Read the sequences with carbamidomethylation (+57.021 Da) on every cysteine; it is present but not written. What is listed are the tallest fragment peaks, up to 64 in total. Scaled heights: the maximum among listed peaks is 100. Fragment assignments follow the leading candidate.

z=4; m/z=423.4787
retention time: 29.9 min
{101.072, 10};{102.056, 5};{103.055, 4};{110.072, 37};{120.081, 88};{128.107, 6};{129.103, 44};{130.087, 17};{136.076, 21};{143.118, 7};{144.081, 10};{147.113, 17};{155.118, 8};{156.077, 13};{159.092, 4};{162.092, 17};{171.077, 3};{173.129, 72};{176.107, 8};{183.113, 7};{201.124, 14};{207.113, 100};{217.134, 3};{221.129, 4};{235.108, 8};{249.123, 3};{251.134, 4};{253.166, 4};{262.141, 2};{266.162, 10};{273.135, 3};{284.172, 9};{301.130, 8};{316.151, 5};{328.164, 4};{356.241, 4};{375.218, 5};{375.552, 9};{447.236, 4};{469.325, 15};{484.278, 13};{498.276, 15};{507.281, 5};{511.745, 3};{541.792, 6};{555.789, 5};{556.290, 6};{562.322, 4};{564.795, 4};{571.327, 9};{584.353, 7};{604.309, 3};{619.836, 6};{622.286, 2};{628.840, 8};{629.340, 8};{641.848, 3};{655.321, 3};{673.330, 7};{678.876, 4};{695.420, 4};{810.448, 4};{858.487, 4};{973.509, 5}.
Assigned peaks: y1 +K at 147.11 | y2 +H at 284.17 | y3 +Y at 447.24 | y5 +PE at 673.33 | y9 2+ at 571.33 | y10 2+ +D at 628.84 | b2 +SF at 235.11 | y1-H2O at 129.10 | y1-NH3 at 130.09 | y2-H2O at 266.16 | y5-H2O at 655.32 | y5-H2O 2+ at 328.16 | y9-H2O 2+ at 562.32 | y10-H2O 2+ at 619.84 | a2 at 207.11 | internal TV-CO at 173.13 | internal TV-H2O at 183.11 | internal TV at 201.12 | internal FT-CO at 221.13 | internal FT at 249.12 | internal YH-CO at 273.14 | internal YH at 301.13 | internal TVD at 316.15 | internal RAK at 356.24 | internal IRAK at 469.33 | immonium E at 102.06 | immonium H at 110.07 | immonium F at 120.08 | immonium Y at 136.08 | y10 2+ 13C at 629.34
Shortlist:
- SFTVDIRAKPEYHK	99%
Mods: none | Elemental formula: C77H119N21O22 | Mass error: +1.1 ppm | Explained intensity: 72% | Bonds covered: 7 of 13 | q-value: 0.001 | From protein: Vigilin (Hdlbp, Q8VDJ3) | Observed mass: 1689.886 Da | Order not shown by the fragments: S1-F2, T3-V4, I6-K9, P10-E11

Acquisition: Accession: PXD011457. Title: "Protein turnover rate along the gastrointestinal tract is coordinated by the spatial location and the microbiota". Taxon: Mus musculus. Recorded for this sample: fraction: SAX fraction pH 3. Protein digestion was performed with trypsin. Ions fragmented via HCD.